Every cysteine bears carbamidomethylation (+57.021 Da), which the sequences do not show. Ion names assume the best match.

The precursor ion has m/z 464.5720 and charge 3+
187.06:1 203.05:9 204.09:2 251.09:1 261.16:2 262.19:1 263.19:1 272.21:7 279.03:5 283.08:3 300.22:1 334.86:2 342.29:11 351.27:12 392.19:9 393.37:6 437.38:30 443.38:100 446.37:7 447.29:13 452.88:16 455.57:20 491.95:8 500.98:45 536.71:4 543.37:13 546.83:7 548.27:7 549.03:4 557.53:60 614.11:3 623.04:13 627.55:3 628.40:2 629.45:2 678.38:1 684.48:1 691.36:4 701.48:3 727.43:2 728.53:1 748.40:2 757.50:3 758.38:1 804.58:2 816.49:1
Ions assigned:
y5++	272.21
b2	279.03
y7-H2O++	342.29
y7++	351.27
b3	392.19
y4	446.37
y10-H2O++	491.95
y10++	500.98
y5	543.37
y11++	557.53
y12++	623.04
b6	691.36
y7	701.48
b7	748.40
y8	816.49
ID: M[+15.9949]MIALDGTPNKGK (confidence 70%) or MM[+15.9949]IALDGTPNKGK (confidence 25%)
The fragments leave the site open.
Species: Staphylococcus aureus | Neutral mass: 1390.694 Da

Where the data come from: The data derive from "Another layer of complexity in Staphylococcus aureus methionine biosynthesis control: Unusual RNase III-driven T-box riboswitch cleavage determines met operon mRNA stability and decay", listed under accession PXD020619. The sample under study is from Staphylococcus aureus subsp. aureus str. Newman. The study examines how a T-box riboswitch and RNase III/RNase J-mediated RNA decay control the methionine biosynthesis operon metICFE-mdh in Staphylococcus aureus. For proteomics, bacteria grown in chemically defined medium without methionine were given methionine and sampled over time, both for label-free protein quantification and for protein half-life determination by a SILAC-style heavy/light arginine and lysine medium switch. Experimental condition: strain: Newman; material: cells; medium: chemically defined medium without methionine; treatment: methionine addition after methionine deprivation; dose: 10 mM methionine. Digestion enzyme: trypsin. The fragment scans are low resolution (about ±0.5 m/z).